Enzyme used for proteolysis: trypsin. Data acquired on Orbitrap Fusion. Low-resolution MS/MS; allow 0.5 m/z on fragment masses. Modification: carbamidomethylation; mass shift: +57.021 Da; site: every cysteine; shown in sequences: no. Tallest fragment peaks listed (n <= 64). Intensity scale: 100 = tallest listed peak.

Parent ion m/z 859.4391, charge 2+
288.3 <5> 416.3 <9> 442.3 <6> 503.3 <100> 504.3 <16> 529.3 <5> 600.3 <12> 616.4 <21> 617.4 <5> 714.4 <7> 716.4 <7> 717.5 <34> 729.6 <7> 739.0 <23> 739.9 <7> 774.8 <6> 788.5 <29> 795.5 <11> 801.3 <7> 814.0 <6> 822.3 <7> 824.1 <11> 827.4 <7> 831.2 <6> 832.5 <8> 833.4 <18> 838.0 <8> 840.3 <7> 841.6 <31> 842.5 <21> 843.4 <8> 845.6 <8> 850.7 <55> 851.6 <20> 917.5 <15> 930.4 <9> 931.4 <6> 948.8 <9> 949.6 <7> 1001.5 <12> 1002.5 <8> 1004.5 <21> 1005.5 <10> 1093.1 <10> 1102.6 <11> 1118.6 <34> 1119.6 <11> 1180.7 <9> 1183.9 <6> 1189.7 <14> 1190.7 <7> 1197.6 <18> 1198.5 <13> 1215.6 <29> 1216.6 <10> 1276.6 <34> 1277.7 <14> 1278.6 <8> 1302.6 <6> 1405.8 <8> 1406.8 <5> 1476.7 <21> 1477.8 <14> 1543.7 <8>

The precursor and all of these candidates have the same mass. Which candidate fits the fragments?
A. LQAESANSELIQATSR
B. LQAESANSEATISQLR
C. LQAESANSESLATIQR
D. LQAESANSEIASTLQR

Option B. Tally of matched b and y ions: 16 for A, 25 for B, 18 for C and 18 for D.

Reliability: 99%
Ions assigned: {"y4": 503.3, "parent-18(2+)": 850.7, "y6": 717.5, "y10": 1118.6, "y12": 1276.6, "b12": 1215.6, "y7": 788.5, "y14(2+)": 739.0, "y9": 1004.5, "y14": 1476.7, "y5": 616.4, "b12-18": 1197.6, "y4 isotope": 504.3, "y8": 917.5, "y12 isotope": 1277.7, "y14 isotope": 1477.8, "y11": 1189.7, "b10": 1001.5, "b6": 600.3, "y10 isotope": 1119.6, "b11": 1102.6, "y9 isotope": 1005.5, "b12 isotope": 1216.6, "y3": 416.3, "b9": 930.4, "y13": 1405.8, "b10 isotope": 1002.5, "b15": 1543.7, "b8": 801.3, "b7": 714.4, "y11 isotope": 1190.7, "b4": 442.3, "b9 isotope": 931.4, "b13": 1302.6, "y5 isotope": 617.4, "b5": 529.3, "y13 isotope": 1406.8, "y2": 288.3}